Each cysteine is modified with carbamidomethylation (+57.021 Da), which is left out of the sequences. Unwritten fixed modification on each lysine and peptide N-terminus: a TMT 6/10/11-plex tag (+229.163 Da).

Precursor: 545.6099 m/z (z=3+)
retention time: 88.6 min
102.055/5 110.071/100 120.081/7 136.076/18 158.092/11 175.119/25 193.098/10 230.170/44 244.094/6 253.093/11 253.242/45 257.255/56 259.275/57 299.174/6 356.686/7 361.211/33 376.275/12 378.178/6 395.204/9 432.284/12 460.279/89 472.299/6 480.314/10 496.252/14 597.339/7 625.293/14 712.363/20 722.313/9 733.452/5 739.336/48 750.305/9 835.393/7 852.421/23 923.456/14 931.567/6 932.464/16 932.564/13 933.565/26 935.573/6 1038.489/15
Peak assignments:
- y1+ +R, 175.12
- y3+ +GY, 395.20
- y4+ +T, 496.25
- y5+ +E, 625.29
- y6+ +N, 739.34
- y7+ +L, 852.42
- y8+ +A, 923.46
- y9+ +D, 1038.49
- b1+ +M, 361.21
- b2+ +V, 460.28
- b3+ +H, 597.34
- b3++, 299.17
- b4+ +D, 712.36
- b4++, 356.69
- y1-NH3+, 158.09
- y3-NH3+, 378.18
- y6-NH3+, 722.31
- y7-NH3+, 835.39
- a2+, 432.28
- int. NE, 244.09
- int. HD, 253.09
- immonium E, 102.06
- immonium H, 110.07
- immonium Y, 136.08
- whole tag, 230.17
Sequences that fit:
1. MVHDALNETGYR, probability 99%
Theoretical neutral mass: 1633.8085 Da | Precursor mass error: -0.4 ppm | Cleavages seen: 10 of 11 | Measured neutral mass: 1633.808 Da | Order not fixed by the main ion series: G10-Y11

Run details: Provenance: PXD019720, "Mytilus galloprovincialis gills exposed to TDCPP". The sample was taken from Mytilus galloprovincialis. Gill proteins extracted in urea/thiourea/CHAPS, pooled (4 gills), acetone-precipitated, reduced, alkylated, trypsin-digested, TMT6plex-labelled, high-pH reversed-phase fractionated (8 fractions); nanoLC-MS/MS on an LTQ Orbitrap Elite. Sample conditions: run type: fraction series; material: gills; mixed conditions: control, solvent control (acetone) and TDCPP 10 µg/L at 7 and 28 days; extract: high pH reversed-phase peptide fraction; fraction: fraction 3. Cleaved with trypsin. MS/MS acquired on LTQ Orbitrap Elite.